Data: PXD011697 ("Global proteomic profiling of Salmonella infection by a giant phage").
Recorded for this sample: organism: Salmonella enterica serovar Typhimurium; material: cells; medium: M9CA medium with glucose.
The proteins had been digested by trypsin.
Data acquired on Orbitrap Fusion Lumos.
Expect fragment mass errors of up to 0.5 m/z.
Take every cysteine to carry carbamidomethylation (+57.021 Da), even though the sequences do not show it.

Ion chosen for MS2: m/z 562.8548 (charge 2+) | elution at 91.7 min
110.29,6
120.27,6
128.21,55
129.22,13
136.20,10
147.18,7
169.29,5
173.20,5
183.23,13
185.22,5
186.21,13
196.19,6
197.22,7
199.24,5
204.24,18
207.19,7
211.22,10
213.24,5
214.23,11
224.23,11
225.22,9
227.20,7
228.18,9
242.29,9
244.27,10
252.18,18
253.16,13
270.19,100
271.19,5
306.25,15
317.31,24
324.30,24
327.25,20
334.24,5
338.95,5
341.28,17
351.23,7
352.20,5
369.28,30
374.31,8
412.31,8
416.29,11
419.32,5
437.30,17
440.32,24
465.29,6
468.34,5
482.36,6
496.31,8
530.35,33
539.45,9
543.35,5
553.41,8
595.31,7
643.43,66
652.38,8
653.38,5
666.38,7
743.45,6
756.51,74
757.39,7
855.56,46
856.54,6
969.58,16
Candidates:
- (ac)-LNVLINVLGK [long shot, 30%]
Observed mass: 1123.695 Da
Fragment ions: 270.19 b2 | 756.51 y7 | 643.43 y6 | 128.21 a1 | 855.56 y8 | 530.35 y5 | 369.28 b3 | 317.31 y3 | 204.24 y2 | 252.18 b2-H2O | 341.28 a3 | 969.58 y9 | 186.21 y2-H2O | 416.29 y4 | 242.29 a2 | 757.39 y7 iso1 | 147.18 y1 | 595.31 b5 | 351.23 b3-H2O | 482.36 b4 | 465.29 b4-NH3 | 856.54 y8 iso1